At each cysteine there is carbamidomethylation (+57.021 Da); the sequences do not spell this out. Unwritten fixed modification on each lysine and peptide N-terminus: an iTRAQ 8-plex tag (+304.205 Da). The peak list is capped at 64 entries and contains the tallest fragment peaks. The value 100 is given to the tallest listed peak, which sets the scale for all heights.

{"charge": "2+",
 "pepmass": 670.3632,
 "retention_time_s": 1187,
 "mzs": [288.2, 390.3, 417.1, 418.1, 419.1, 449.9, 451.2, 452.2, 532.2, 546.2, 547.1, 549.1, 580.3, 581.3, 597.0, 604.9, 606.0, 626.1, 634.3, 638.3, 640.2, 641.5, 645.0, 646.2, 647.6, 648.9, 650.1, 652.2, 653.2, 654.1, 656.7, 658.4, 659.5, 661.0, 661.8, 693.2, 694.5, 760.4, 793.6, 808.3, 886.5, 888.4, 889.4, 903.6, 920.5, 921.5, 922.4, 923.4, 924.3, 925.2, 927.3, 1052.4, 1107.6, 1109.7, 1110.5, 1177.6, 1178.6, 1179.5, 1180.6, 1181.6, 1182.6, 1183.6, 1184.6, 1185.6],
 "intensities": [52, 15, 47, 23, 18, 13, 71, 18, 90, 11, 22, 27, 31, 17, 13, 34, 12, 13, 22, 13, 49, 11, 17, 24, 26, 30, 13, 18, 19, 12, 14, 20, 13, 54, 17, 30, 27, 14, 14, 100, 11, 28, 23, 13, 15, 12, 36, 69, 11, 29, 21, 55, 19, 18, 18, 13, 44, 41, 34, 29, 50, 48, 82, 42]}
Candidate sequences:
1. FQIDDELR, 99%
Modified residues: only the fixed ones
Calculated monoisotopic mass: 1338.7086 Da
Precursor error: +2.4 ppm
Protein's organism: Saccharomyces cerevisiae
Residues whose order the peaks leave open: L7-R8
Fragment annotation:
288.2	y2
417.1	y3
452.2	b1
532.2	y4
580.3	b2
661.0	precursor-H2O^2+
693.2	b3
760.4	y6
808.3	b4
888.4	y7
923.4	b5
924.3	b5 isotope
1052.4	b6

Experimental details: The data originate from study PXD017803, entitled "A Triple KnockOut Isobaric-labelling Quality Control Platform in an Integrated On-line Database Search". The sample was obtained from Saccharomyces cerevisiae. Yeast digests labelled with TMTpro following the SL-TMT protocol; analysed on Orbitrap Fusion/Fusion Lumos by real-time search SPS-MS3 or high-resolution MS2. Peptides were generated by digestion with trypsin. Dissociation method: CID. Fragment tolerance: 0.5 m/z.